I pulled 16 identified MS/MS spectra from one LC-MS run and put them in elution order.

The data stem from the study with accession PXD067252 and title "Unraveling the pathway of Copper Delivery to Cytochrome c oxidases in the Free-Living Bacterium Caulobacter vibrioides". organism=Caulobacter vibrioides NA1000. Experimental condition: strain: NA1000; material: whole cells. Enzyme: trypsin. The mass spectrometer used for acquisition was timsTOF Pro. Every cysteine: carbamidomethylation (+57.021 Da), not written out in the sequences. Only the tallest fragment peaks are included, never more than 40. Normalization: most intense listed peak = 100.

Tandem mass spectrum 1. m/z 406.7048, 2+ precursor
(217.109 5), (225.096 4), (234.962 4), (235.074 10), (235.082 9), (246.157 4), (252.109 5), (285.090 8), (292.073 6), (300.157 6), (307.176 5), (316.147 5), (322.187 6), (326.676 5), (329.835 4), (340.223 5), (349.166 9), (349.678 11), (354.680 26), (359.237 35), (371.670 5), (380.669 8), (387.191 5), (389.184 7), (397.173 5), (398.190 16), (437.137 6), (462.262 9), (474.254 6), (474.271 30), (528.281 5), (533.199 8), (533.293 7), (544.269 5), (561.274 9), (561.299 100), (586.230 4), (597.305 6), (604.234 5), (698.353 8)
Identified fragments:
| m/z | ion |
|---|---|
| 225.096 | HS internal |
| 235.082 | b2-NH3 |
| 246.157 | y2 |
| 252.109 | b2 |
| 300.157 | DLA internal |
| 349.678 | y6(2+) |
| 359.237 | y3 |
| 398.190 | prec-NH3(2+) |
| 437.137 | b4-NH3 |
| 474.271 | y4 |
| 544.269 | y5-NH3 |
| 561.299 | y5 |
| 698.353 | y6 |
Likeliest peptide: NHSDLAR (firm)

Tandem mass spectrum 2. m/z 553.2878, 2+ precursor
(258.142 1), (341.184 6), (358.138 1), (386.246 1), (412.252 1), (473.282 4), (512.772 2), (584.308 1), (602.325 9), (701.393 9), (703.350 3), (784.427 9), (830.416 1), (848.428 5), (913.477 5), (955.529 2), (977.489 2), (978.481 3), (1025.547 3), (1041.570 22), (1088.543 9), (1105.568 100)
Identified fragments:
| m/z | ion |
|---|---|
| 258.142 | b2 |
| 341.184 | b3-CH4SO |
| 473.282 | y4 |
| 584.308 | y5-H2O |
| 602.325 | y5 |
| 701.393 | y6 |
| 784.427 | y7-CH4SO |
| 830.416 | y7-H2O |
| 848.428 | y7 |
| 913.477 | y8-CH4SO |
| 1105.568 | prec |
Likeliest peptide: KEM[+15.9949]VEANLR (firm)

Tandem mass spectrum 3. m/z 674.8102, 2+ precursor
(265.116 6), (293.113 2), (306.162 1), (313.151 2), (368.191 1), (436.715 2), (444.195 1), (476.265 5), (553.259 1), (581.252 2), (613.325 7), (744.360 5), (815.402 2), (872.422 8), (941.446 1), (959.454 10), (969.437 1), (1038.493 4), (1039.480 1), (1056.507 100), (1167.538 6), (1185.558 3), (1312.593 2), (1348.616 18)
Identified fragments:
| m/z | ion |
|---|---|
| 265.116 | a2 |
| 293.113 | b2 |
| 306.162 | y2 |
| 313.151 | PSGA internal |
| 436.715 | y8(2+) |
| 476.265 | y4 |
| 581.252 | PSGAMH internal |
| 613.325 | y5 |
| 744.360 | y6 |
| 815.402 | y7 |
| 872.422 | y8 |
| 941.446 | y9-H2O |
| 959.454 | y9 |
| 1038.493 | y10-H2O |
| 1039.480 | y10-NH3 |
| 1056.507 | y10 |
| 1167.538 | y11-H2O |
| 1185.558 | y11 |
| 1348.616 | prec |
Likeliest peptide: YEPSGAMHGIMR (firm)

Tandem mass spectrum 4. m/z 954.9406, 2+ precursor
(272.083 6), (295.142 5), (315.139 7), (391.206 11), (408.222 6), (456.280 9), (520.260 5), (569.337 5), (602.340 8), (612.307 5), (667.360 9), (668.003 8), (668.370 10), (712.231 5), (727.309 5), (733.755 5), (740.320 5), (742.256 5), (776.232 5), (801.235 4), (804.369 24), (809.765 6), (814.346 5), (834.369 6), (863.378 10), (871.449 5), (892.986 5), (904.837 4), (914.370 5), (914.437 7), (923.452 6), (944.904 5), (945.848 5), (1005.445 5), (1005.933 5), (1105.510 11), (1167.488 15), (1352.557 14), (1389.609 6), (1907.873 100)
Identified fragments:
| m/z | ion |
|---|---|
| 456.280 | b5 |
| 727.309 | y14(2+) |
| 804.369 | y8 |
| 871.449 | b9 |
| 1105.510 | b11 |
| 1167.488 | y11 |
| 1352.557 | y13 |
| 1389.609 | y14-CH4SO |
Likeliest peptide: LAVTATGQESM[+15.9949]PMGAGDTR (good)

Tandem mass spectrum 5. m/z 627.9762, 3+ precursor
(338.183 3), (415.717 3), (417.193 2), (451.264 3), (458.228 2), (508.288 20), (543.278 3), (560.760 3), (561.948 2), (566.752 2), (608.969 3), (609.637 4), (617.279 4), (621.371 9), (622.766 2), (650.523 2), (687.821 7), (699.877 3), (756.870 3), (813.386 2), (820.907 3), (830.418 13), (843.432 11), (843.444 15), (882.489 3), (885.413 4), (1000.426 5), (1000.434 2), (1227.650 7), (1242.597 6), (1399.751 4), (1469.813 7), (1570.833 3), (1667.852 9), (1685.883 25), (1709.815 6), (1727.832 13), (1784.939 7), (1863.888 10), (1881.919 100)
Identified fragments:
| m/z | ion |
|---|---|
| 338.183 | y2 |
| 451.264 | y3 |
| 508.288 | y4 |
| 608.969 | y15(3+) |
| 621.371 | y5 |
| 622.766 | b11-NH3(2+) |
| 687.821 | b12(2+) |
| 756.870 | y12(2+) |
| 820.907 | y13(2+) |
| 882.489 | y7 |
| 885.413 | b8 |
| 1000.434 | b9 |
| 1709.815 | y14-H2O |
| 1727.832 | y14 |
| 1881.919 | prec |
Likeliest peptide: GPSKDREDDFNLGIYR (firm)

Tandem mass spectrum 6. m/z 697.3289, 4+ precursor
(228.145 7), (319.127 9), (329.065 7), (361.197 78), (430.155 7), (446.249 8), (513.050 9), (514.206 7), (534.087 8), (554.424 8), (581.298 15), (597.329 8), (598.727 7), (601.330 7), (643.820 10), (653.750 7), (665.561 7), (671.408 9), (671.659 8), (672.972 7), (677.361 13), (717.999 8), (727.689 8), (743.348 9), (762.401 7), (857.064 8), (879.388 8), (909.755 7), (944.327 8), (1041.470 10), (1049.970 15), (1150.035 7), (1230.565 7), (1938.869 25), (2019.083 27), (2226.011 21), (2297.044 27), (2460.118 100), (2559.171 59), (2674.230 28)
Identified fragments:
| m/z | ion |
|---|---|
| 361.197 | y2 |
| 1230.565 | y20(2+) |
| 1938.869 | y15 |
| 2226.011 | y18 |
| 2297.044 | y19 |
| 2460.118 | y20 |
| 2559.171 | y21 |
Likeliest peptide: LNVYASAEYEKNDEVRDSQVDWR (good)

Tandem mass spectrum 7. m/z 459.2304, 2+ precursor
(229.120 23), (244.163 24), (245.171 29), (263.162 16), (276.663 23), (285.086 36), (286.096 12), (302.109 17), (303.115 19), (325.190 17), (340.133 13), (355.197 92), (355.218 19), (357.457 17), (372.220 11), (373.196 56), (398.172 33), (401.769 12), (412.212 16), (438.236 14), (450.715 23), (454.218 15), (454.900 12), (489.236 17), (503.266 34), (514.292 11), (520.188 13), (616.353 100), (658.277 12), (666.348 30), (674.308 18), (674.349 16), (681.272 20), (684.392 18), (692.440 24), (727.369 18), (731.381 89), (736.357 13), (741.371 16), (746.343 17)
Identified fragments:
| m/z | ion |
|---|---|
| 229.120 | DL internal |
| 244.163 | y2 |
| 302.109 | b2 |
| 355.197 | y3-NH3 |
| 372.220 | y3 |
| 450.715 | prec-NH3(2+) |
| 503.266 | y4 |
| 616.353 | y5 |
| 674.308 | b5 |
| 731.381 | y6 |
Likeliest peptide: WDLMQPK (firm)

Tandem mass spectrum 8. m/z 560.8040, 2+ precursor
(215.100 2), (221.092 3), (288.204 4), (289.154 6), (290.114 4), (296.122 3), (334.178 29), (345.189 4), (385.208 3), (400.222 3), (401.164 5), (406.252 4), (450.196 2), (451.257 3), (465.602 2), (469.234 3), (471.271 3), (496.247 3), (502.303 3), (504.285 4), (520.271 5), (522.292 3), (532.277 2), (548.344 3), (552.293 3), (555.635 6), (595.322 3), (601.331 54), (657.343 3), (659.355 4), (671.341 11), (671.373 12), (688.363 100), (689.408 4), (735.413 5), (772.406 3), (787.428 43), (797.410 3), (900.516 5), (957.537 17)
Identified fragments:
| m/z | ion |
|---|---|
| 221.092 | b2 |
| 288.204 | y2 |
| 334.178 | b3 |
| 385.208 | y7-H2O(2+) |
| 400.222 | y3-NH3 |
| 401.164 | SPSE internal |
| 504.285 | y4 |
| 520.271 | b5 |
| 552.293 | prec-NH3(2+) |
| 601.331 | y5 |
| 671.341 | y6-NH3 |
| 688.363 | y6 |
| 787.428 | y7 |
| 900.516 | y8 |
| 957.537 | y9 |
Likeliest peptide: YGLVSPSELR (firm)

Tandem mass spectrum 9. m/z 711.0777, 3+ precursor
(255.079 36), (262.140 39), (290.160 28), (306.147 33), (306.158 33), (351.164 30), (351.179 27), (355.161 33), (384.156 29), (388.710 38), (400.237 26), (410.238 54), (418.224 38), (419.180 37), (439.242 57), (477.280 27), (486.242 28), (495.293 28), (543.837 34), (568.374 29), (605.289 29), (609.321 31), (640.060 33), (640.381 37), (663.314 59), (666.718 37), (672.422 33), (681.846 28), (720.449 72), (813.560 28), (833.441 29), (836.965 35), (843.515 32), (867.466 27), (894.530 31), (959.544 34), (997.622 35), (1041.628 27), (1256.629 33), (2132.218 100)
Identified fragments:
| m/z | ion |
|---|---|
| 351.179 | b3 |
| 543.837 | y10(2+) |
| 609.321 | b12(2+) |
| 663.314 | b6 |
| 813.560 | y7 |
| 959.544 | y18(2+) |
Likeliest peptide: VNHPSQVLAVGDTVKVQIVK (good)

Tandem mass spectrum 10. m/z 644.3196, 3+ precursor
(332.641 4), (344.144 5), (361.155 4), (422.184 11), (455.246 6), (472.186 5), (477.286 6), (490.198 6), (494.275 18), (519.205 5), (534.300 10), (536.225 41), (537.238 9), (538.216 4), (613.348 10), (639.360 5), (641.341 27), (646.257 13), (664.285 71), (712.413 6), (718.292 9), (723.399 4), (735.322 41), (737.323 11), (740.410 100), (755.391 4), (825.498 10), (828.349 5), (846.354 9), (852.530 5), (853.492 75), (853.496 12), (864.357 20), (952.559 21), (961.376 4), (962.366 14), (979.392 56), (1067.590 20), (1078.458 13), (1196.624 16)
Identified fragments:
| m/z | ion |
|---|---|
| 332.641 | y5(2+) |
| 344.144 | VDE internal |
| 422.184 | y3 |
| 490.198 | y8(2+) |
| 494.275 | b5 |
| 519.205 | y4-NH3 |
| 534.300 | b10(2+) |
| 536.225 | y4 |
| 613.348 | a6 |
| 641.341 | b6 |
| 664.285 | y5 |
| 712.413 | a7 |
| 718.292 | y6-NH3 |
| 735.322 | y6 |
| 740.410 | b7 |
| 755.391 | b14(2+) |
| 825.498 | a8 |
| 846.354 | y7-H2O |
| 853.492 | b8 |
| 864.357 | y7 |
| 952.559 | b9 |
| 961.376 | y8-H2O |
| 962.366 | y8-NH3 |
| 979.392 | y8 |
| 1067.590 | b10 |
| 1078.458 | y9 |
| 1196.624 | b11 |
Likeliest peptide: TLAHAFVIVDEAQNCSR (firm)

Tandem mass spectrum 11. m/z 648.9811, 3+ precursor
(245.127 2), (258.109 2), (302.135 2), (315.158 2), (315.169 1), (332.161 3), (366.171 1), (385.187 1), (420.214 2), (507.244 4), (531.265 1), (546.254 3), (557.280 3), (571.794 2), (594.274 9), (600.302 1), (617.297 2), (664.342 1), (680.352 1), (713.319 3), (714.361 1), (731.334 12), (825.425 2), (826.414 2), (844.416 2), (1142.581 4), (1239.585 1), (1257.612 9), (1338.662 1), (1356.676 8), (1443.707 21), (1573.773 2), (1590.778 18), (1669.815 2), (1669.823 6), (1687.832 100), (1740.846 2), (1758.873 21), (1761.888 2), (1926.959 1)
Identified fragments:
| m/z | ion |
|---|---|
| 245.127 | PF internal |
| 258.109 | b3 |
| 302.135 | SVD internal |
| 315.169 | y3-H2O |
| 332.161 | PFS internal |
| 366.171 | y7(2+) |
| 420.214 | y4 |
| 507.244 | y5 |
| 546.254 | PFSVD internal |
| 571.794 | y11(2+) |
| 594.274 | y6 |
| 617.297 | PFSVDA internal |
| 713.319 | y7-H2O |
| 731.334 | y7 |
| 826.414 | y8-H2O |
| 844.416 | y8 |
| 1142.581 | y11 |
| 1257.612 | y12 |
| 1338.662 | y13-H2O |
| 1356.676 | y13 |
| 1443.707 | y14 |
| 1590.778 | y15 |
| 1669.815 | y16-H2O |
| 1687.832 | y16 |
| 1740.846 | y17-H2O |
| 1758.873 | y17 |
Likeliest peptide: GEAPFSVDANLLHSSSEGK (firm)

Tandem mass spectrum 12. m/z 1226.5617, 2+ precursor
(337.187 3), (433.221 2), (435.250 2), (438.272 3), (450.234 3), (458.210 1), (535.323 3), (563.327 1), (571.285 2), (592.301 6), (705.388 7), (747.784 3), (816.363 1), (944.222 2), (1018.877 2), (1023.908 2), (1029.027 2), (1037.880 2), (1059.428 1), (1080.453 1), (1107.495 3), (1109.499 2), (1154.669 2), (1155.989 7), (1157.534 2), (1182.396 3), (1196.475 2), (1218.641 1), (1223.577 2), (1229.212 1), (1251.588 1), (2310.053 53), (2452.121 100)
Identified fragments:
| m/z | ion |
|---|---|
| 337.187 | b4 |
| 450.234 | PPPSA internal |
| 571.285 | y5 |
| 592.301 | b7 |
| 705.388 | b8 |
| 1059.428 | y9 |
| 2310.053 | y21 |
| 2452.121 | prec |
Likeliest peptide: AAPPPSALPTVEFDDEDEPPSDR (good)

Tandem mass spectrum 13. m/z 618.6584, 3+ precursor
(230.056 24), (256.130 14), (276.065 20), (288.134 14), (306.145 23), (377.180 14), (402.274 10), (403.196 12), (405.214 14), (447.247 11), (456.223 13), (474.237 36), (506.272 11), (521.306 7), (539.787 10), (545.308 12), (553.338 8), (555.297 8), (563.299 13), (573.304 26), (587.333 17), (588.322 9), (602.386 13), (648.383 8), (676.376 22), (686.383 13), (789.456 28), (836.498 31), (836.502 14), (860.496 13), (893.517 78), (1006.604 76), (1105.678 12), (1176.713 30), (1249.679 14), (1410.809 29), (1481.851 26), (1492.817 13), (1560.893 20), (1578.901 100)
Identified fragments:
| m/z | ion |
|---|---|
| 256.130 | PAS internal |
| 276.065 | b2 |
| 288.134 | ASF-H2O internal |
| 306.145 | ASF internal |
| 377.180 | ASFA internal |
| 402.274 | y4 |
| 403.196 | PASF internal |
| 405.214 | SFAV internal |
| 474.237 | PASFA internal |
| 506.272 | PHTVA internal |
| 553.338 | y11(2+) |
| 573.304 | PASFAV internal |
| 602.386 | y6 |
| 836.498 | y8 |
| 893.517 | y9 |
| 1006.604 | y10 |
| 1105.678 | y11 |
| 1176.713 | y12 |
| 1410.809 | y14 |
| 1481.851 | y15 |
| 1560.893 | y16-H2O |
| 1578.901 | y16 |
Likeliest peptide: CDPASFAVLGPHTVALAK (firm)

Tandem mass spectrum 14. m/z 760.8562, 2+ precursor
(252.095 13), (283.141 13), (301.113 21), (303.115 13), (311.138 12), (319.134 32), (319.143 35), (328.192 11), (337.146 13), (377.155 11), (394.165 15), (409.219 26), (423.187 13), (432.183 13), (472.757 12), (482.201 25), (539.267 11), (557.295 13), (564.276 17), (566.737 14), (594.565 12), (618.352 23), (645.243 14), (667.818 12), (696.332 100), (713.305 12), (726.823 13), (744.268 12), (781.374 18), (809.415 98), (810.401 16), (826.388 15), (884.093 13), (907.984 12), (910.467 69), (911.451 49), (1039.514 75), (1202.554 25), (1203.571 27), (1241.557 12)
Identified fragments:
| m/z | ion |
|---|---|
| 311.138 | FY internal |
| 319.143 | b3 |
| 409.219 | y3 |
| 482.201 | b4 |
| 696.332 | y6 |
| 809.415 | y7 |
| 910.467 | y8 |
| 1039.514 | y9 |
| 1202.554 | y10 |
| 1241.557 | b11-H2O |
Likeliest peptide: NGFYETLSAEFSR (firm)

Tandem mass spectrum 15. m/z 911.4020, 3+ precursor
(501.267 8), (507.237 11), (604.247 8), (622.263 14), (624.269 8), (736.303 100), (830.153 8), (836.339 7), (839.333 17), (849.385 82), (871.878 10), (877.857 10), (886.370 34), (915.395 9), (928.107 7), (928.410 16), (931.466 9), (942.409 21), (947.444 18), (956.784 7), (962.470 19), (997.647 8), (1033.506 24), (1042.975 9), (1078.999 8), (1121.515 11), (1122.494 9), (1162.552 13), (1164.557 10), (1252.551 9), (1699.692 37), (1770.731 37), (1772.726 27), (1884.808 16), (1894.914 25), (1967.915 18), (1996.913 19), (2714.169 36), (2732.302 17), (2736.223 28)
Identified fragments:
| m/z | ion |
|---|---|
| 507.237 | y5 |
| 604.247 | y6-H2O |
| 622.263 | y6 |
| 736.303 | y7 |
| 849.385 | y8 |
| 942.409 | b16(2+) |
| 947.444 | y17(2+) |
| 962.470 | y9 |
| 1033.506 | y10 |
| 1121.515 | y20(2+) |
| 1162.552 | y11 |
| 1252.551 | y22(2+) |
Likeliest peptide: [+42.0106]-ADDM[+15.9949]SFNPTRDDFEALLNDSMGGR (good)

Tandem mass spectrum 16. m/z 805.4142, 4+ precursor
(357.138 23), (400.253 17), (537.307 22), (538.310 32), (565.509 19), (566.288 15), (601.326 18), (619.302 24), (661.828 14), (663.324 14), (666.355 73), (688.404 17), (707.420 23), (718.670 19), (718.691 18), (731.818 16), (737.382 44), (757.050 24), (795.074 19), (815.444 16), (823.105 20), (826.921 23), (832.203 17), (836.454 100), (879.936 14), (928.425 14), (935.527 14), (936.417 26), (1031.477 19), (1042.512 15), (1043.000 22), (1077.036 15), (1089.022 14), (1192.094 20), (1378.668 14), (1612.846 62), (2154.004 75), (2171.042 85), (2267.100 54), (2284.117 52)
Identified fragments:
| m/z | ion |
|---|---|
| 537.307 | y5 |
| 566.288 | b11-NH3(2+) |
| 619.302 | b17(3+) |
| 666.355 | y6 |
| 737.382 | y7 |
| 795.074 | b22(3+) |
| 836.454 | y8 |
| 935.527 | y9 |
| 1042.512 | b19(2+) |
| 1077.036 | b20-H2O(2+) |
| 1192.094 | b22(2+) |
| 2154.004 | b20-NH3 |
| 2171.042 | b20 |
| 2267.100 | b21-NH3 |
| 2284.117 | b21 |
Likeliest peptide: KALYSAISNAENNHNLDIDSLVVAEAYVGK (good)